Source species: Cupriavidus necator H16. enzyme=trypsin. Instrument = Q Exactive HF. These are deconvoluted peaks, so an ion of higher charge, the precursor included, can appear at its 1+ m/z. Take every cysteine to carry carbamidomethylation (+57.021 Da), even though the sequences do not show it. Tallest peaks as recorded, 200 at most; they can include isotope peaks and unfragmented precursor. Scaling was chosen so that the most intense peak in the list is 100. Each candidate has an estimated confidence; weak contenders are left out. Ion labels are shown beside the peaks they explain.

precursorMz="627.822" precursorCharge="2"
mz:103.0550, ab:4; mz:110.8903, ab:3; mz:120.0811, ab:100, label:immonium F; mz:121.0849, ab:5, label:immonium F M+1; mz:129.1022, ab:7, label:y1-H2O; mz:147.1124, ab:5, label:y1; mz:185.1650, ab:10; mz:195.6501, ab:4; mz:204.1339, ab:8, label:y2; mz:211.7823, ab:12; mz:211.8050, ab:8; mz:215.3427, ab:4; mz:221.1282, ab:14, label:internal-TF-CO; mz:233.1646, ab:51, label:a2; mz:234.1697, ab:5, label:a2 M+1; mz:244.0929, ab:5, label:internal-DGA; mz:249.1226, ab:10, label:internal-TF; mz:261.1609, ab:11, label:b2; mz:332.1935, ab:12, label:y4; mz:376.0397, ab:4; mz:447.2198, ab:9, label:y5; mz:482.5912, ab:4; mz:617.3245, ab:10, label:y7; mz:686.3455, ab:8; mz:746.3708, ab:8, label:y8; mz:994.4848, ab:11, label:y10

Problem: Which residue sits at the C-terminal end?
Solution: That is lysine (K).

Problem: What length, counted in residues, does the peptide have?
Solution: The peptide has 12 residues.

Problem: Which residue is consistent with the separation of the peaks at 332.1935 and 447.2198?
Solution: Measured gap 115.0263 versus residue mass 115.0269: a match to aspartate (D).

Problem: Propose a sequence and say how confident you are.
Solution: FITFEGIDGAGK 0.99